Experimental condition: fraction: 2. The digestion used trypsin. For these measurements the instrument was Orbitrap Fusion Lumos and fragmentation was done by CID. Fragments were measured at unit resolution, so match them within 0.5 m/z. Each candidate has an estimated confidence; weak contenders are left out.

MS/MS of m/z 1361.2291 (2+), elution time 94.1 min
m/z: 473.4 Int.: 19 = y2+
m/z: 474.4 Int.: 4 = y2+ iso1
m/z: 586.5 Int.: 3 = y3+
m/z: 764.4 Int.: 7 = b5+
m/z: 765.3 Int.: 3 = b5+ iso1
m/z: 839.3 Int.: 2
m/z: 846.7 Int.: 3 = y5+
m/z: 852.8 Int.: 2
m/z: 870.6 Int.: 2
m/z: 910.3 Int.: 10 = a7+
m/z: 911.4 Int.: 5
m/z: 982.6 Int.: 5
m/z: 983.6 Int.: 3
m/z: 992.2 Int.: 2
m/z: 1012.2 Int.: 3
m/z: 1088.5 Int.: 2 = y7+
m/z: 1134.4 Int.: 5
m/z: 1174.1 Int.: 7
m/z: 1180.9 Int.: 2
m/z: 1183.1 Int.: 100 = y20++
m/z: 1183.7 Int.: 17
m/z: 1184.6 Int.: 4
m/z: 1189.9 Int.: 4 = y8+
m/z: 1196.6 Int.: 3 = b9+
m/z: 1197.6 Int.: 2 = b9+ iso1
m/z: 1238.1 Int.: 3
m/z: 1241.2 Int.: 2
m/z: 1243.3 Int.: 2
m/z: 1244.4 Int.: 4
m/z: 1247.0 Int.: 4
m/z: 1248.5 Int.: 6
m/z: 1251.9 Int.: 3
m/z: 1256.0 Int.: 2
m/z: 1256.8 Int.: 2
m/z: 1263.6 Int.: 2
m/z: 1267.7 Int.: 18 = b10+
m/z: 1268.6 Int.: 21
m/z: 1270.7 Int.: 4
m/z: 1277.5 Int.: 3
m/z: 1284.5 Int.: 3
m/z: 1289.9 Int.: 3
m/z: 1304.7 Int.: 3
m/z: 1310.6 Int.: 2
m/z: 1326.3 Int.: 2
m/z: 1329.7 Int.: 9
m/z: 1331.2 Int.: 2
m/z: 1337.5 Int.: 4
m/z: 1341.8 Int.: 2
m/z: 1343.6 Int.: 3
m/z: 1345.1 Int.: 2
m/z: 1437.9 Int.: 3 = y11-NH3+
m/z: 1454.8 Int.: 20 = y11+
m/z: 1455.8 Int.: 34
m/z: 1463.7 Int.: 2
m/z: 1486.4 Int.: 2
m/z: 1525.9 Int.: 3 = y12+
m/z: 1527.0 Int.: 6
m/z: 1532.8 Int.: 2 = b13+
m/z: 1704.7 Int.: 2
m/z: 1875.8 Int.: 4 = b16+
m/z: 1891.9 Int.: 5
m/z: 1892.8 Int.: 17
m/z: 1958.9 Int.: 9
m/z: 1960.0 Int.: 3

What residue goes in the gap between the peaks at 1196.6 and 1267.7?
The peaks are 71.1 apart, matching alanine (A) with residue mass 71.0.

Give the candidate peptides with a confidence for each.
[TMT6plex]-QPPPDSSEEAPPATQNFIIPK[TMT6plex] (prob. 99%)

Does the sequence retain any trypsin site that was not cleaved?
No missed cleavages.

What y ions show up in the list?
y2, y3, y5, y7, y8, y11, y12 and y20.

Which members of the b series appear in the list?
b5, b9, b10, b13 and b16.